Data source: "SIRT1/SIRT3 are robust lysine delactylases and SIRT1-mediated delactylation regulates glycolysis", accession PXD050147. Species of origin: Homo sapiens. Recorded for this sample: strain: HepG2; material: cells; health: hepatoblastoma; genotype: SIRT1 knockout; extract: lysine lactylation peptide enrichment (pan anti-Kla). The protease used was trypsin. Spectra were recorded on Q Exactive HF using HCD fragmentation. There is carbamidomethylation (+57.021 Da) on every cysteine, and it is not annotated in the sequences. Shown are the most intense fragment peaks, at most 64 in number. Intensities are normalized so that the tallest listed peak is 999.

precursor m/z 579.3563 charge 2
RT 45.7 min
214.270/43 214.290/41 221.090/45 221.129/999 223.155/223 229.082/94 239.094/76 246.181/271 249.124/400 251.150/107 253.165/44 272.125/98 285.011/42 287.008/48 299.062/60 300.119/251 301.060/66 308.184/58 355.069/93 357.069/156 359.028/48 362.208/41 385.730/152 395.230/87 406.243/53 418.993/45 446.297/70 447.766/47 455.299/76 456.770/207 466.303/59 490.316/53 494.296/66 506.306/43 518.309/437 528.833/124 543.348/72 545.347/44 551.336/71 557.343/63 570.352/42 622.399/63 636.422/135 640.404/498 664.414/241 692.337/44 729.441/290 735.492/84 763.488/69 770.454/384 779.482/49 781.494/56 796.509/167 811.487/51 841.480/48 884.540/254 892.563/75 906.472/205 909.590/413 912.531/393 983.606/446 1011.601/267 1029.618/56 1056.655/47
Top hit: TFLRPPK(+72.02)VK
Match probability: 75%
Neutral mass: 1156.698 Da
Marked peaks: 221.13 (a2), 640.40 (y5), 983.61 (a8), 518.31 (b4), 909.59 (y7), 249.12 (b2), 912.53 (b7), 246.18 (y2), 1011.60 (b8), 884.54 (a7), 456.77 (b7++), 796.51 (y6), 528.83 (y8++), 395.23 (int. PPK(+72.02)), 455.30 (y7++), 892.56 (y7-NH3), 543.35 (y4), 446.30 (y3), 494.30 (int. PPK(+72.02)V), 308.18 (b5++), 490.32 (a4), 779.48 (y6-NH3), 447.77 (b7-H2O++), 1056.66 (y8), 506.31 (b8++), 570.35 (parent-H2O++), 362.21 (b3)